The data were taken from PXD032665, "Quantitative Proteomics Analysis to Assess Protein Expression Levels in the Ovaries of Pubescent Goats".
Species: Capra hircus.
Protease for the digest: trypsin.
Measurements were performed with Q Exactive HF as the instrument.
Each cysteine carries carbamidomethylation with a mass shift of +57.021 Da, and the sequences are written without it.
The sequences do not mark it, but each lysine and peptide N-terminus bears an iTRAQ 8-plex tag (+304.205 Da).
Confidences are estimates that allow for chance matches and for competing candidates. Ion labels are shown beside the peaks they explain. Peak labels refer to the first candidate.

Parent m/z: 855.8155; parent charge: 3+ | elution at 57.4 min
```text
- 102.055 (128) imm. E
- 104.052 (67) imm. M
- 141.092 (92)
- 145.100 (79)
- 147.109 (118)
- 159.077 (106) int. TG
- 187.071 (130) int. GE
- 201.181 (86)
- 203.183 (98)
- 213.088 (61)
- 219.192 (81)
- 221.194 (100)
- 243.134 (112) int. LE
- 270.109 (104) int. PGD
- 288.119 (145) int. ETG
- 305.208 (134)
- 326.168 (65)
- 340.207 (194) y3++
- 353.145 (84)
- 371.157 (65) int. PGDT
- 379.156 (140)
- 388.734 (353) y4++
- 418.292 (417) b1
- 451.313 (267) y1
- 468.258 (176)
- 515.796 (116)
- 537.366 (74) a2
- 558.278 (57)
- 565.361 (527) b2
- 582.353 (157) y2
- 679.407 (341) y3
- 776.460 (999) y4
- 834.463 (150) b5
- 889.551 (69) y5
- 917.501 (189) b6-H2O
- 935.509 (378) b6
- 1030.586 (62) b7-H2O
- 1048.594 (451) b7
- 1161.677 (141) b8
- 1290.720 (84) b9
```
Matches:
* IFPGDTILETGEVIPPMK (near certain)
Formula: C104[13C]14H193N25[15N]2O33S
Monoisotopic mass: 2564.4385 Da
Error: -5.4 ppm
Bond coverage: 12 of 17
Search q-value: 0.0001
From protein: NADH dehydrogenase [ubiquinone] 1 beta subcomplex subunit 6 (NDUFB6, A0A452GBL7)